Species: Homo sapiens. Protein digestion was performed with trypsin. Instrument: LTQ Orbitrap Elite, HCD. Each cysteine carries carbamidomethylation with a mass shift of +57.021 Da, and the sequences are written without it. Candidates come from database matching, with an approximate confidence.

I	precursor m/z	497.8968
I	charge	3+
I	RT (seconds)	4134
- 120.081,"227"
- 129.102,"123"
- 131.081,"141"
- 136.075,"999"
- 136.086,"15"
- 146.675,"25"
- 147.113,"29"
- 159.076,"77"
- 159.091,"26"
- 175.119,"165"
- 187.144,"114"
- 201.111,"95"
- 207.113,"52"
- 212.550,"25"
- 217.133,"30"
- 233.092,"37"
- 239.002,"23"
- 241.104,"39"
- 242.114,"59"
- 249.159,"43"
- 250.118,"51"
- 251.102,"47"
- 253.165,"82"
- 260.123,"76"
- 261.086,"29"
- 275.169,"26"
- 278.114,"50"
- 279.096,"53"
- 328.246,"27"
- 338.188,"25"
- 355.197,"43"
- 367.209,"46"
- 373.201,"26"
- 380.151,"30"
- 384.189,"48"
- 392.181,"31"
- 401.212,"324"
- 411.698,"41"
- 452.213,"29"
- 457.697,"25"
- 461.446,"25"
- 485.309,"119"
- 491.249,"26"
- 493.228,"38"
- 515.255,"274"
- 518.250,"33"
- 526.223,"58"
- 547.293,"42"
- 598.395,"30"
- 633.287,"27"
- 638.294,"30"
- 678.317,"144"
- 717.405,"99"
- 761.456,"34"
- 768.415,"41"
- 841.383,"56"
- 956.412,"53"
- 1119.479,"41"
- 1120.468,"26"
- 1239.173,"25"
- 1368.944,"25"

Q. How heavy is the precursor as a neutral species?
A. The value is 1490.669 Da, the product of (m/z − 1.00728) and 3.

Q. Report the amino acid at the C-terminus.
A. The residue is arginine (R).

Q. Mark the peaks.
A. 175.119: y1 | 401.212: y3 | 201.111: y3^2+ | 515.255: y4 | 678.317: y5 | 841.383: y6 | 956.412: y7 | 1119.479: y8 | 159.076: b2 | 260.123: b3 | 373.201: b4 | 384.189: y3-NH3 | 242.114: b3-H2O | 355.197: b4-H2O | 633.287: b6-H2O | 131.081: a2 | 250.118: YN-CO internal | 251.102: YD-CO internal | 278.114: YN internal | 279.096: YD internal | 392.181: LYD internal | 493.228: TLYD internal | 136.075: imm. Y

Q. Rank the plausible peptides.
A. SATLYDYYNPER [confident, 99%]

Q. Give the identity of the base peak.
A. The ion at m/z 136.075 is imm. Y, corresponding to the immonium ion of tyrosine.

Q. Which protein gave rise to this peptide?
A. Complement C4-A (C4A, P0C0L4), residues 1553 to 1564; number of other genes with the same peptide: 1.

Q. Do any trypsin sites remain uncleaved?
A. Missed sites: 0.

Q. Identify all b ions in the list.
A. b2, b3 and b4.